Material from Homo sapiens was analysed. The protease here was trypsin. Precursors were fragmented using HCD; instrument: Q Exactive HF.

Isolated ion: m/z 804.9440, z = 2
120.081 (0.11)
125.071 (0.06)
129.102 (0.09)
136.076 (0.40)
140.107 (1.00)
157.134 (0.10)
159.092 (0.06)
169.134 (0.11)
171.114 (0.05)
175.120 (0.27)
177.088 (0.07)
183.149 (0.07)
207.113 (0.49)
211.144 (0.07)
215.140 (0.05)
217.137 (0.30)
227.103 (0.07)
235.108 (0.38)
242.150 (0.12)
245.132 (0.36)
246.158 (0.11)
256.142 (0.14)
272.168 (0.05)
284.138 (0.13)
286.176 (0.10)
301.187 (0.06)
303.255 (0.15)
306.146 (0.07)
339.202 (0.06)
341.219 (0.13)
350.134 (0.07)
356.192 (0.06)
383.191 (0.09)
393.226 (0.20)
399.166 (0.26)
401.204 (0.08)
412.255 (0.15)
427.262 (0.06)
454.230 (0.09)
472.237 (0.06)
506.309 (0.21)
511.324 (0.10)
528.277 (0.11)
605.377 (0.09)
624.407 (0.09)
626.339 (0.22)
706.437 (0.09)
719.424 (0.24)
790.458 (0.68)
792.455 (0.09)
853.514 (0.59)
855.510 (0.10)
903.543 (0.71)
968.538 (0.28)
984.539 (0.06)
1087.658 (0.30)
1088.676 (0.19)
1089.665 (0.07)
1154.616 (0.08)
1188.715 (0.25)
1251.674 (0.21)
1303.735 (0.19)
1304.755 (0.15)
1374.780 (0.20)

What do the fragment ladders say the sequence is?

The 2+ precursor at m/z 804.9440 corresponds to a neutral mass of 1607.873 Da.

From a start of water plus a proton (19.018), the y ions read from the C-terminal end:
y1 175.120: +156.102 = R
y2 246.158: +71.038 = A
y3 393.226: +147.068 = F
y4 506.309: +113.083 = L/I
y5 605.377: +99.068 = V
y6 719.424: +114.047 = N
y7 790.458: +71.034 = A
y8 903.543: +113.085 = L/I
y(n) 1087.658: +184.115 = a gap, perhaps A + L/I
y(n) 1188.715: +101.057 = T
y(n) 1303.735: +115.020 = D
y(n) 1374.780: +71.045 = A
Taking the last y ion from MH+ leaves 234.10 = a gap, perhaps A + Y, or F + S, or H + P

b series (read from the N-terminus; start 1.007, a proton):
b2 235.108: +234.101 = a gap, perhaps A + Y, or F + S, or H + P
b3 306.146: +71.038 = A

Reading, N- to C-terminus: [gap 234.101]ADT[gap 184.115]LANVLFAR (unresolved stretches are given as masses). Leu and Ile weigh the same, so both are written L.

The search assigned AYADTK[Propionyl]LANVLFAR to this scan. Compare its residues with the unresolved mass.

234.101: AY, 234.100 by calculation
184.115: K[Propionyl], 184.121 by calculation
Peptide mass: 1607.867 Da (calculated).

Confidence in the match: 90%
Matched peaks:
mz,ion
120.081,Imm-F
136.076,Imm-Y
175.120,y1
207.113,a2
235.108,b2
246.158,y2
286.176,internal TK[Propionyl]
306.146,b3
350.134,internal YAD
383.191,internal DTK[Propionyl]-H2O
393.226,y3
401.204,internal DTK[Propionyl]
506.309,y4
605.377,y5
719.424,y6
790.458,y7
903.543,y8
1087.658,y9
1188.715,y10
1303.735,y11
1374.780,y12